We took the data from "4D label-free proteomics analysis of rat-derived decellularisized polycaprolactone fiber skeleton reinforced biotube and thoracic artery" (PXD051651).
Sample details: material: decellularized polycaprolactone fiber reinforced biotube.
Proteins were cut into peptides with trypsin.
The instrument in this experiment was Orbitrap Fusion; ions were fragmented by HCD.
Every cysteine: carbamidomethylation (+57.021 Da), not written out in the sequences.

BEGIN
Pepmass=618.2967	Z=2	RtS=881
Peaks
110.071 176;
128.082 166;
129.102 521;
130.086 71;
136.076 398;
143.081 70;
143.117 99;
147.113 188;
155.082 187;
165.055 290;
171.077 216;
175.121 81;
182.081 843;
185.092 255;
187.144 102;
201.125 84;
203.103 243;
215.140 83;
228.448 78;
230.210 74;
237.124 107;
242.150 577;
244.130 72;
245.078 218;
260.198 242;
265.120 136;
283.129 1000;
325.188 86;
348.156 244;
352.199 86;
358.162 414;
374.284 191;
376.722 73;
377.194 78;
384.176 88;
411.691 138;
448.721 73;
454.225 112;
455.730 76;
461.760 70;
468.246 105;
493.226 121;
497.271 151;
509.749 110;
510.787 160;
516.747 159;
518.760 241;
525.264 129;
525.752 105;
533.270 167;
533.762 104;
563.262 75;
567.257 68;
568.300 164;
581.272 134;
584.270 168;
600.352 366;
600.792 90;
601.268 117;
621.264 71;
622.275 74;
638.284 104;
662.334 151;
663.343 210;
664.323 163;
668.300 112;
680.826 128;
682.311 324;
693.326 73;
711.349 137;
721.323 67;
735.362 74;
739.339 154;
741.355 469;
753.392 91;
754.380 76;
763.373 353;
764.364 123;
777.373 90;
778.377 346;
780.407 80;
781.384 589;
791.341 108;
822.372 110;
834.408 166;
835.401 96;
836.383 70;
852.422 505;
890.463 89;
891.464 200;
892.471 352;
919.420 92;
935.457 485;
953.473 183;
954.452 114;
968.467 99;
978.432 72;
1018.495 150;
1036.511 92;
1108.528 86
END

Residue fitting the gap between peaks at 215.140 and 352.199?
With a residue mass of 137.059, histidine (H) matches the gap of 137.059.

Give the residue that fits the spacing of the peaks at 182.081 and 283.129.
Gap 101.048: threonine (T), residue mass 101.048.

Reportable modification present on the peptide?
Nope.

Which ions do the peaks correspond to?
y2 (283.13); y1 (182.08); b7 (781.38); b8 (852.42); b9-H2O (935.46); imm. Y (136.08); b7-H2O (763.37); b6 (682.31); b10-H2O++ (518.76); b9 (953.47); imm. H (110.07); b8-H2O (834.41); y2-H2O (265.12); b5 (581.27); b7-NH3 (764.36); a2 (187.14); b8-NH3 (835.40); b10-H2O (1036.51); a7 (753.39); y3 (384.18); b3 (352.20); b2 (215.14); b5-H2O (563.26)

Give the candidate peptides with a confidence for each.
1. LTHNDTVATTY | 0.99